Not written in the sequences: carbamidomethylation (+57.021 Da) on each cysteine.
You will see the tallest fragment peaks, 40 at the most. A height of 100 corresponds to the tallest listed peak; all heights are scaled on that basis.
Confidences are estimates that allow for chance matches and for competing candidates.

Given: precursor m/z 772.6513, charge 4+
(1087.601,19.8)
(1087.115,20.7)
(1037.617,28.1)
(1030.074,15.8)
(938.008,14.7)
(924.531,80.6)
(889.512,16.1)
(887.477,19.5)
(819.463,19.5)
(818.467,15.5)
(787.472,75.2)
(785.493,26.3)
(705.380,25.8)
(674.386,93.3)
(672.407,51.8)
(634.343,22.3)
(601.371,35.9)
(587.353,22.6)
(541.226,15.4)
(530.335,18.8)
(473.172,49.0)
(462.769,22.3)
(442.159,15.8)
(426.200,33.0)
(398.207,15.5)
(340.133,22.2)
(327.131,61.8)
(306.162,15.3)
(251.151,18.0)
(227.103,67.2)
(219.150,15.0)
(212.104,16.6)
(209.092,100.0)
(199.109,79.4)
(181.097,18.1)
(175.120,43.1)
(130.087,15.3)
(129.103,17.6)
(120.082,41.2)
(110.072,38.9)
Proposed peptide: [Acetyl]-TTMDPNDVILATHASVDNLLHLSGLLER, probable, 90%
Modifications: acetylation on the N-terminus
Mass error: +1.8 ppm
Intensity explained: 53%
Species: Homo sapiens
Measured neutral mass: 3086.576 Da
Ions assigned: 110.072 is H immonium | 175.120 is y1+ | 212.104 is internal-PN | 227.103 is b2-H2O+ | 251.151 is internal-LH | 327.131 is internal-DPN | 426.200 is internal-PNDV | 442.159 is internal-DPND | 462.769 is y8++ | 473.172 is b4-H2O+ | 530.335 is y4+ | 587.353 is y5+ | 674.386 is y6+ | 787.472 is y7+ | 924.531 is y8+ | 938.008 is y17++ | 1030.074 is y19++ | 1037.617 is y9+

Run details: Sample: Homo sapiens. For digestion, trypsin was used. Which fragmentation method? HCD.